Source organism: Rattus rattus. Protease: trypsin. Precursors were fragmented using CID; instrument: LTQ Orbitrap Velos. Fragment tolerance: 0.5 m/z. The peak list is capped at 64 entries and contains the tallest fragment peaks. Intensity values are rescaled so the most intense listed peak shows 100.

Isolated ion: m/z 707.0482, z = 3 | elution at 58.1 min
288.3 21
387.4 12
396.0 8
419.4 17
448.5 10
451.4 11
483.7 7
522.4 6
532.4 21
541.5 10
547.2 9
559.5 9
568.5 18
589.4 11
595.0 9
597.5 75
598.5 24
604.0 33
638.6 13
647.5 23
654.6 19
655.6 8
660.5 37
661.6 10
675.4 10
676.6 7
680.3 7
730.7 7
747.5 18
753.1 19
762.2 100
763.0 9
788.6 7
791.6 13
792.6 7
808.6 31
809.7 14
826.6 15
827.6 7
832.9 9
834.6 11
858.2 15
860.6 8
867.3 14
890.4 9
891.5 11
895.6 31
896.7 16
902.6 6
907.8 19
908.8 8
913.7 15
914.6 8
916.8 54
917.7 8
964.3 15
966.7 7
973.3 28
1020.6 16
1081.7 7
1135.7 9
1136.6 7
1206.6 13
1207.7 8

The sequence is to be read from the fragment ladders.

With a charge of 3+, the precursor at m/z 707.0482 amounts to 2118.123 Da as a neutral molecule.

y ladder, starting at 19.018 for water plus a proton, read from the C-terminus:
y2 288.3: +269.3 = a gap that could be L/I + R
y3 387.4: +99.1 = V
y5 597.5: +210.1 = a gap that could be L/I + P
y7 826.6: +229.1 = a gap that could be D + N, or Q + T
y8 913.7: +87.1 = S
Subtracting the last y ion from MH+: 1205.4 = a stretch that the mass alone does not identify

b-ion series, N-terminus onward, starting at 1.007 (a proton):
b1 419.4: +418.4 = N with the terminal +304.21
b2 532.4: +113.0 = L/I
b3 589.4: +57.0 = G
b4 660.5: +71.1 = A
b5 747.5: +87.0 = S
b6 834.6: +87.1 = S
b7 891.5: +56.9 = G
b8 1020.6: +129.1 = E
b9 1135.7: +115.1 = D
b10 1206.6: +70.9 = A

So far the sequence reads [iTRAQ8plex]-NLGASSGEDAS[229.1 Da][210.1 Da]V[269.3 Da], with masses in place of the unread parts. I and L are not distinguished.

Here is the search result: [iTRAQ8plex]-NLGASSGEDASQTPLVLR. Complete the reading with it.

The gap of 229.1 is QT, calculated 229.106.
The gap of 210.1 is PL, calculated 210.137.
The gap of 269.3 is LR, calculated 269.185.
Whole peptide: calculated 2118.122 Da, measured 2118.123.

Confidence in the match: secure, 99%
Matched peaks: y2 = 288.3, y3 = 387.4, b1 = 419.4, b2 = 532.4, b9-H2O²⁺ = 559.5, b9²⁺ = 568.5, b3 = 589.4, b10-H2O²⁺ = 595.0, y5 = 597.5, y5 iso1 = 598.5, b10²⁺ = 604.0, b11-H2O²⁺ = 638.6, b11²⁺ = 647.5, b4 = 660.5, b4 iso1 = 661.6, y14²⁺ = 730.7, b5 = 747.5, b13-H2O²⁺ = 753.1, b13²⁺ = 762.2, y7-H2O = 808.6, y7-H2O iso1 = 809.7, y7 = 826.6, y7 iso1 = 827.6, b6 = 834.6, b15-H2O²⁺ = 858.2, b15²⁺ = 867.3, b7 = 891.5, y8-H2O = 895.6, y8 = 913.7, y8 iso1 = 914.6, b16²⁺ = 916.8, b17-H2O²⁺ = 964.3, y9-H2O = 966.7, b17²⁺ = 973.3, b8 = 1020.6, y10-H2O = 1081.7, b9 = 1135.7, b9 iso1 = 1136.6, b10 = 1206.6, b10 iso1 = 1207.7